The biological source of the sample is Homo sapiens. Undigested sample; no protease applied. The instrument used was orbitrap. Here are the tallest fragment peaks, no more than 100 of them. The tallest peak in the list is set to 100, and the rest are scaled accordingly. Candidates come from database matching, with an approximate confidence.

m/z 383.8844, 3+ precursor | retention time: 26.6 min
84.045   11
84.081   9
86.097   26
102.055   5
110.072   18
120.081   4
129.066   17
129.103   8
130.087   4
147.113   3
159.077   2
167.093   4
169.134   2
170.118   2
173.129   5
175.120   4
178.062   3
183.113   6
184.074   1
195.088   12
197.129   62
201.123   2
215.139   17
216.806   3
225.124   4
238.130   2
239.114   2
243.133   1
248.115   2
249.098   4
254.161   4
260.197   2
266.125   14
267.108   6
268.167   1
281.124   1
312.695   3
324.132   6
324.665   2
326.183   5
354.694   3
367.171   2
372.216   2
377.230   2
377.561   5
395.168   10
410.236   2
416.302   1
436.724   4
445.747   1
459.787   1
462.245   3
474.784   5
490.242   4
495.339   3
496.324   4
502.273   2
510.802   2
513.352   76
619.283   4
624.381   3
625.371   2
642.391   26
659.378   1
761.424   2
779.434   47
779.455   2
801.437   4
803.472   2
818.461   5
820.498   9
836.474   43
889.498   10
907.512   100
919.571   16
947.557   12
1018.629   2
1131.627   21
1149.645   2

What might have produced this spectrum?
EIAGHEPRIK (prob. 99%)

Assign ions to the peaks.
immonium E-H2O 84.05
immonium K-NH3 84.08
immonium L/I 86.10
a1 102.06
immonium H 110.07
internal AG 129.07
y1-H2O 129.10
y1-NH3 130.09
y1 147.11
internal GH-CO 167.09
internal GH 195.09
a2 215.14
b2-H2O 225.12
internal HE-CO 239.11
b2 243.13
internal HE-H2O 249.10
internal PR 254.16
y2 260.20
internal AGH 266.13
internal HE 267.11
y5-H2O 2+ 312.70
internal GHE 324.13
internal AGHE 395.17
y3 416.30
b8-H2O 2+ 436.72
y8-NH3 2+ 445.75
b5-H2O 490.24
y4-H2O 495.34
y4-NH3 496.32
b9 2+ 502.27
y9 2+ 510.80
y4 513.35
b6-H2O 619.28
y5-H2O 624.38
y5-NH3 625.37
y5 642.39
y6 779.46
y7-H2O 818.46
y7 836.47
y8-H2O 889.50
y8 907.51
precursor 1149.65

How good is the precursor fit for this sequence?
Theory gives m/z 383.8840; the error is then +1.0 ppm.